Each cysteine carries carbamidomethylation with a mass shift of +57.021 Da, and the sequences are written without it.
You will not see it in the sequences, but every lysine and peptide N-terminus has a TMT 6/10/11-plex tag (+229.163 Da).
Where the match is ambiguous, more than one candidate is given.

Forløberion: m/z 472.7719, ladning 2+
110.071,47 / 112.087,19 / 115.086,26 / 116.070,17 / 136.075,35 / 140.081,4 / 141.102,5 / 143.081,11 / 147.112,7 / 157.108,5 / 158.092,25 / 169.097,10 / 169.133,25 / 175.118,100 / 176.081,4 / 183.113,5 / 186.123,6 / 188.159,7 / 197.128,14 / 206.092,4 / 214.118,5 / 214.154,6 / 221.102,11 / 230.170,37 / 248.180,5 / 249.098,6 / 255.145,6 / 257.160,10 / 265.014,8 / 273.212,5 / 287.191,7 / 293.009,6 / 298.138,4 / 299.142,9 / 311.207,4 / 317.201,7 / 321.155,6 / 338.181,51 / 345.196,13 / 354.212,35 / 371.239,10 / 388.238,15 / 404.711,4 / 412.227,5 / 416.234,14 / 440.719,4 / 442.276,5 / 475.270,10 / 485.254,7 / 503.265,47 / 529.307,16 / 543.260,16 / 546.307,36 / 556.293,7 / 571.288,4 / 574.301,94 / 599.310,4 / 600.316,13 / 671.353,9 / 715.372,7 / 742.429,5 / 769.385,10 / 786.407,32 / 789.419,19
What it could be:
1. GESAPVR [0.99]
Formula: C37[13C]4H70N11[15N]O13 | Mass error: +0.3 ppm
Peak labels:
110.071,47 (n/a) / 112.087,19 (imm(R-NH3)) / 115.086,26 (n/a) / 116.070,17 (n/a) / 136.075,35 (n/a) / 140.081,4 (n/a) / 141.102,5 (internal-AP-CO) / 143.081,11 (n/a) / 147.112,7 (n/a) / 157.108,5 (y1-H2O) / 158.092,25 (y1-NH3) / 169.097,10 (internal-AP) / 169.133,25 (internal-PV-CO) / 175.118,100 (y1) / 176.081,4 (n/a) / 183.113,5 (n/a) / 186.123,6 (n/a) / 188.159,7 (n/a) / 197.128,14 (internal-PV) / 206.092,4 (n/a) / 214.118,5 (n/a) / 214.154,6 (n/a) / 221.102,11 (n/a) / 230.170,37 (whole tag) / 248.180,5 (n/a) / 249.098,6 (n/a) / 255.145,6 (n/a) / 257.160,10 (y2-NH3) / 265.014,8 (n/a) / 273.212,5 (n/a) / 287.191,7 (b1) / 293.009,6 (n/a) / 298.138,4 (n/a) / 299.142,9 (n/a) / 311.207,4 (n/a) / 317.201,7 (n/a) / 321.155,6 (n/a) / 338.181,51 (n/a) / 345.196,13 (n/a) / 354.212,35 (y3-NH3) / 371.239,10 (y3) / 388.238,15 (a2) / 404.711,4 (n/a) / 412.227,5 (n/a) / 416.234,14 (b2) / 440.719,4 (n/a) / 442.276,5 (y4) / 475.270,10 (a3) / 485.254,7 (b3-H2O) / 503.265,47 (b3) / 529.307,16 (y5) / 543.260,16 (n/a) / 546.307,36 (a4) / 556.293,7 (b4-H2O) / 571.288,4 (n/a) / 574.301,94 (b4) / 599.310,4 (n/a) / 600.316,13 (n/a) / 671.353,9 (b5) / 715.372,7 (n/a) / 742.429,5 (n/a) / 769.385,10 (n/a) / 786.407,32 (n/a) / 789.419,19 (n/a)

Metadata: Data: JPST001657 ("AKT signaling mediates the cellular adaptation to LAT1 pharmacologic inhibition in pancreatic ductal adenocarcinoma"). The specimen is from Homo sapiens. Sample details: strain: MIA PaCa-2; material: cells. The proteins were cleaved with trypsin. Run on Q Exactive.